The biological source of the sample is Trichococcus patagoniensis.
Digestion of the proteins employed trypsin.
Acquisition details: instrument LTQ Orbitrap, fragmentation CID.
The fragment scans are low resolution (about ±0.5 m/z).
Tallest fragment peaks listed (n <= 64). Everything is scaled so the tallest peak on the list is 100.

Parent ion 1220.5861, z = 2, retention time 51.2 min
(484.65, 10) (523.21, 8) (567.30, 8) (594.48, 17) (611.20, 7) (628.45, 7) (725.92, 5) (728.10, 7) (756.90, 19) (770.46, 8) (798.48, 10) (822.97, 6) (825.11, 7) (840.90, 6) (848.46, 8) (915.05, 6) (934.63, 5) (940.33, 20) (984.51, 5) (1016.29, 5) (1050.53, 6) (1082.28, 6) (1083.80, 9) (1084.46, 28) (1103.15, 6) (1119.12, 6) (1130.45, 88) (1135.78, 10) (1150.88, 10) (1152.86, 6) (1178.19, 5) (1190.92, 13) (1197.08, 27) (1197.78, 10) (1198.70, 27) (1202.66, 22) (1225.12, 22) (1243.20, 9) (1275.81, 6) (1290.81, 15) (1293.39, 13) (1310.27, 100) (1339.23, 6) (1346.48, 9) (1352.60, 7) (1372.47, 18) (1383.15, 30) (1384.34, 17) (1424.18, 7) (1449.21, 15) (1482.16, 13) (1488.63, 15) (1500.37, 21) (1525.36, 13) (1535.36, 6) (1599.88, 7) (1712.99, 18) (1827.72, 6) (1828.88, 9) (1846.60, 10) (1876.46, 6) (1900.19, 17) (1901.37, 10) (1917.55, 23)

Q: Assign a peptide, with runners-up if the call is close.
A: DASPEEVLVQEINTGTYAFDNK (prob. 99%)

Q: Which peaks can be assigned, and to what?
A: 1310.27 (b12); 1130.45 (y10); 1197.08 (b11); 1917.55 (b18); 1500.37 (y13); 940.33 (b9); 756.90 (y6); 1372.47 (y12); 1525.36 (b14); 1293.39 (b12-NH3); 1846.60 (b17); 1083.80 (y19++); 1243.20 (y11); 523.21 (y4); 728.10 (b7); 822.97 (b8-H2O); 915.05 (y8); 1016.29 (y9)

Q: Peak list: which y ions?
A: y4, y6, y8, y9, y10, y11, y12, y13 and y19.

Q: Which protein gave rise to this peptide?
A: Bifunctional protein GlmU (glmU, A0A2T5IPB8), residues 158 to 179.

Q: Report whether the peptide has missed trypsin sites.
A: It has none.